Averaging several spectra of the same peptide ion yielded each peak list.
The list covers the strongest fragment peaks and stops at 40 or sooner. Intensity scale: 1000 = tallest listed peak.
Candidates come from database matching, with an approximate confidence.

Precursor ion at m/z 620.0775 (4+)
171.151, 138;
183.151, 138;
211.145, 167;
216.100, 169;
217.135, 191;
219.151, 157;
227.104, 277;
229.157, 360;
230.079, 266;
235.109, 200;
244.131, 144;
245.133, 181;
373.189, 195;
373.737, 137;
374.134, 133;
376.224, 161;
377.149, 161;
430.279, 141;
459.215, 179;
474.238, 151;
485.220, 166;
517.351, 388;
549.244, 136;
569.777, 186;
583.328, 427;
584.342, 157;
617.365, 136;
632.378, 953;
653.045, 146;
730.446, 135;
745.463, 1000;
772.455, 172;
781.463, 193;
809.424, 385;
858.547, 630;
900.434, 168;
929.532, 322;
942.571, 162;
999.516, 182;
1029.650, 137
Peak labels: 374.134 = b4, 377.149 = int(NDF), 517.351 = y4, 632.378 = y5, 653.045 = y18^3, 745.463 = y6, 858.547 = y7, 929.532 = y17^2
Call: GSNDFVTN[Deamidated]VDKAAEAVIIDTIRK [85%]; else anything else [15%]
Calculated mass: 2476.2809 Da
Intensity explained: 38%
Bond coverage: 7 of 22
Protein: Nus factor SuhB (suhB, P0ADG4)
Location: 35-57

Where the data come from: Sampled organism(s): Escherichia coli. Ion dissociation was performed by HCD.